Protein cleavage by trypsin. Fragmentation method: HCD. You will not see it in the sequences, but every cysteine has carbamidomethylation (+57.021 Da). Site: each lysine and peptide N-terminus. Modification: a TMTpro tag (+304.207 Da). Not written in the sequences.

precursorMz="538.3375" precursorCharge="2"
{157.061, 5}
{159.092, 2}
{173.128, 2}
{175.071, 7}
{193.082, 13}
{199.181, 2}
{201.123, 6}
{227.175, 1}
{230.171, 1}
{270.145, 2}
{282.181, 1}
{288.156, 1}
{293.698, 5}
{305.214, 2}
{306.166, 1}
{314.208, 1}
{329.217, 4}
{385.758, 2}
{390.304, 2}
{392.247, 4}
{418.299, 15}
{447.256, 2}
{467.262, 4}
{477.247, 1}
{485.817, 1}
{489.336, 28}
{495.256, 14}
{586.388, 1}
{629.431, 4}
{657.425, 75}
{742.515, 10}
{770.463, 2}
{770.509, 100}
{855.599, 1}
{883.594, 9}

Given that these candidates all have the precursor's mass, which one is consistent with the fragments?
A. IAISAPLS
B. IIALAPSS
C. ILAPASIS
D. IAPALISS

D, that is, IAPALISS.

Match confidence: confident, 99%
Ions assigned: {"int. IS-CO": 173.13, "y2-H2O+": 175.07, "y2+": 193.08, "int. LI-CO": 199.18, "int. IS": 201.12, "int. LI": 227.18, "int. PAL": 282.18, "y3-H2O+": 288.16, "cleaved tag": 305.21, "y3+": 306.17, "int. LIS": 314.21, "a1+": 390.30, "b1+": 418.30, "b2+": 489.34, "b3+": 586.39, "a4+": 629.43, "b4+": 657.43, "a5+": 742.52, "b5+": 770.51, "a6+": 855.60, "b6+": 883.59}